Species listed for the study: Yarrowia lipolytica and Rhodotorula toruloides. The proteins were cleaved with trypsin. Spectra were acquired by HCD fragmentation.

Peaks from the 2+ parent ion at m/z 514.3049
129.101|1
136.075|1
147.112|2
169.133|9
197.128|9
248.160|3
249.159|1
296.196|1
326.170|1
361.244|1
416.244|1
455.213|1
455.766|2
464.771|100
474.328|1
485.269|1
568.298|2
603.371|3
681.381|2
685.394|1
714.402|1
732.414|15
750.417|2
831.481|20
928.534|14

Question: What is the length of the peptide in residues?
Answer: The peptide is 9 residues long.

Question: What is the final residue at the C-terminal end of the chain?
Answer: Residue: lysine (K).

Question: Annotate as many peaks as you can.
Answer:
  147.112 y1
  248.160 y2
  361.244 y3
  474.328 y4
  603.371 y5
  732.414 y6
  831.481 y7
  416.244 y7²⁺
  928.534 y8
  464.771 y8²⁺
  197.128 b2
  296.196 b3
  129.101 y1-H2O
  714.402 y6-H2O
  455.766 y8-H2O²⁺
  169.133 a2
  326.170 internal PVE
  455.213 internal PVEE
  568.298 internal PVEEL
  681.381 internal PVEELL

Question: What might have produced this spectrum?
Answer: VPVEELLTK - 0.99

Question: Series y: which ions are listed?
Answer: y1, y2, y3, y4, y5, y6, y7 and y8.

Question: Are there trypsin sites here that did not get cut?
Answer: Zero missed sites.